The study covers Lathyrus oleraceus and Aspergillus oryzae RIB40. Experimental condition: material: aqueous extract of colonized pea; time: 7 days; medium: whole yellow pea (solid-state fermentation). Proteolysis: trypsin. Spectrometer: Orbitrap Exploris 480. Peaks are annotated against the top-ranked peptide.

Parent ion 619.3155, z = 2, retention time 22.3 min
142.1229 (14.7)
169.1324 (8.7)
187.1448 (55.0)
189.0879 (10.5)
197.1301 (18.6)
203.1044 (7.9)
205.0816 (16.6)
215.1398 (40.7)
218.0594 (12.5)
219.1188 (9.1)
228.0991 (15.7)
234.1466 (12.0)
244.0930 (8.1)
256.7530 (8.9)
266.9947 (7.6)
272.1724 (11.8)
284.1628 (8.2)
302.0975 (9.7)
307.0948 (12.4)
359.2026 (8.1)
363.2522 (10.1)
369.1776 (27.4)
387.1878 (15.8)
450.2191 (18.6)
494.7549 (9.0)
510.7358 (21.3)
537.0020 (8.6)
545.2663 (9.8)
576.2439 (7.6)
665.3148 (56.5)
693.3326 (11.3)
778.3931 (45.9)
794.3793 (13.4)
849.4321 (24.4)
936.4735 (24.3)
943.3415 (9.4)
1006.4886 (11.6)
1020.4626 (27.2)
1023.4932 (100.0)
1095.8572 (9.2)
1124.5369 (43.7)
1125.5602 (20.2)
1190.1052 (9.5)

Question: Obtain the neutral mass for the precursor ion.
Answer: It comes to 1236.616 Da, via (m/z − 1.00728) × 2.

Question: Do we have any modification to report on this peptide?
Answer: No.

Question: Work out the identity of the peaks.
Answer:
234.15  y2
450.22  y4
665.31  y6
778.39  y7
849.43  y8
936.47  y9
1023.49  y10
1124.54  y11
215.14  b2
1006.49  y10-NH3
197.13  b2-H2O
284.16  b3-H2O
187.14  a2
189.09  internal-TS

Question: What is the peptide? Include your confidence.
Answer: ITSSALSQSESK
ID confidence: 0.99

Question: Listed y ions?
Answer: y2, y4, y6, y7, y8, y9, y10 and y11.

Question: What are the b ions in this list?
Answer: b2.

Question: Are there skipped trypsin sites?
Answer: It has none.

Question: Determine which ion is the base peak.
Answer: For m/z 1023.4932, the assignment is y10: the last 10 residues (SSALSQSESK), charge 1+.